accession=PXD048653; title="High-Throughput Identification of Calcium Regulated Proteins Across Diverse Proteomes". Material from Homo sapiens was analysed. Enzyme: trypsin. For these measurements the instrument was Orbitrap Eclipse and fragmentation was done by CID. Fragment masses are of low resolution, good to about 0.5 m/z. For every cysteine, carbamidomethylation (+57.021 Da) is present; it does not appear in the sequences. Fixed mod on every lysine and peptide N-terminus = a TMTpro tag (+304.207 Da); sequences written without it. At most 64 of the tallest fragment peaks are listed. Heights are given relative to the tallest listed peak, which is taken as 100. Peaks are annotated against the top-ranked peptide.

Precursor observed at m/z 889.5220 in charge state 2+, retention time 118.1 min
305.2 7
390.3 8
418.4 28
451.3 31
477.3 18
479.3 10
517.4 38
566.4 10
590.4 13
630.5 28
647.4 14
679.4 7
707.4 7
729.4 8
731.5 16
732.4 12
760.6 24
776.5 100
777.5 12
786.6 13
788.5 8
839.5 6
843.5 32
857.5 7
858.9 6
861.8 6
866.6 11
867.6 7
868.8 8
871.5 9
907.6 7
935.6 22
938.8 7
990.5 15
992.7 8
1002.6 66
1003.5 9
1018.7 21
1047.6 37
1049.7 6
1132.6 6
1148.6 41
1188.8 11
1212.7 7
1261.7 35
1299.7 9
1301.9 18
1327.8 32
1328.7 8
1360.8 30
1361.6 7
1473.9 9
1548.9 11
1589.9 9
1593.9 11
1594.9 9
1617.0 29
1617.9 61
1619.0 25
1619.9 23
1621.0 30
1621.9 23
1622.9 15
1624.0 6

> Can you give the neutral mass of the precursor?
The value is 1777.029 Da, the product of (m/z − 1.00728) and 2.

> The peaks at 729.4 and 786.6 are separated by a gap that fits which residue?
The spacing of 57.2 matches glycine (G), whose residue mass is 57.0.

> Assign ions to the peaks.
390.3	a1+
418.4	b1+
451.3	y1+
517.4	b2+
566.4	y2+
630.5	b3+
729.4	y3+
731.5	b4+
760.6	a5+
786.6	y4+
788.5	b5+
843.5	y5+
907.6	a6+
935.6	b6+
990.5	y6+
992.7	b7+
1047.6	y7+
1049.7	b8+
1148.6	y8+
1212.7	b9+
1261.7	y9+
1299.7	a10+
1327.8	b10+
1328.7	b10+ isotope
1360.8	y10+
1361.6	y10+ isotope

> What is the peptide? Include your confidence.
LVLTGFGGYDK - 99%